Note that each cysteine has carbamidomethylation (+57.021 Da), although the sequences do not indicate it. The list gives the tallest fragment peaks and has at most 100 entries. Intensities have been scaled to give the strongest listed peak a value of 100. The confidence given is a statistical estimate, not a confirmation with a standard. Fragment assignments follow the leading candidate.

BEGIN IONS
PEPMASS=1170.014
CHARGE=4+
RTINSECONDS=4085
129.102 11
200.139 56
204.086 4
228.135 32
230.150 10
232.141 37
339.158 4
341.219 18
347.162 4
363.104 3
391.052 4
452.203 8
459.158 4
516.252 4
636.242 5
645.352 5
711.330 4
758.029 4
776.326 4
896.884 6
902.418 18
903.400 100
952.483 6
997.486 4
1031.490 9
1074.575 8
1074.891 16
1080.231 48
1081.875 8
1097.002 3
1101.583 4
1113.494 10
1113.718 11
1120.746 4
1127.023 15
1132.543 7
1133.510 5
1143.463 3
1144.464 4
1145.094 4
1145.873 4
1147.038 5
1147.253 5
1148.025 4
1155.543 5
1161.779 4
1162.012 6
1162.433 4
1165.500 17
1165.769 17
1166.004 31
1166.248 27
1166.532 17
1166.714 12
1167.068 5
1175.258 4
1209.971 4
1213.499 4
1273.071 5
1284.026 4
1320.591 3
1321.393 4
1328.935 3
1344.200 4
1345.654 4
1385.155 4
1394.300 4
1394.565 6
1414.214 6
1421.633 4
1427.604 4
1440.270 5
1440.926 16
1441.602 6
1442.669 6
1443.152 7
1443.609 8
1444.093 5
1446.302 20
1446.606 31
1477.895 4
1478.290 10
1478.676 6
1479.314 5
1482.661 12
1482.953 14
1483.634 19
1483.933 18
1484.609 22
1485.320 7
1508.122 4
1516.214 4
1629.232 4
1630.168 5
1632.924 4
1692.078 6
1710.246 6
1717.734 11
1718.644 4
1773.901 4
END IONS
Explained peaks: {"232.141": "y2+ +GR", "636.242": "y5+ +CEN[+0.9840]", "903.400": "y8+ +PGI", "452.203": "y8++", "1031.490": "y9+ +K", "516.252": "y9++", "1132.543": "y10+ +T", "896.884": "y15++", "1483.634": "y38+++", "228.135": "b2+ +NL", "341.219": "b3+ +I", "1127.023": "b19++", "1155.543": "b20++ +G", "200.139": "a2+", "1165.500": "precursor-NH3++++"}
ID: NLIGTYMCICGPGYQRRPDGEGCIDENECQTKPGICEN[+0.9840]GR with an M+1 precursor, strong
Modifications: deamidation on N38
Monoisotopic mass: 4675.0077 Da
Intensity explained: 33%
Backbone bonds with an ion: 10 of 39
Protein match: Fibrillin-1 (Fbn1, Q61554)
Location: 2269-2308
Protein's organism: Mus musculus
Observed mass: 4676.027 Da (M+1 peak)
Order not shown by the fragments: N1-L2, G4-D19, E21-D25, E26-Q30, P33-I35, C36-N38, G39-R40

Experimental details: The sample was taken from Mus musculus. Recorded for this sample: material: extracellular matrix deposited by neonatal dermal fibroblasts; genotype: wild type; extract: decellularized matrix, urea solubilized, deglycosylated, Lys-C/trypsin digest. Cleavage enzyme: trypsin. Measured on LTQ Orbitrap Velos.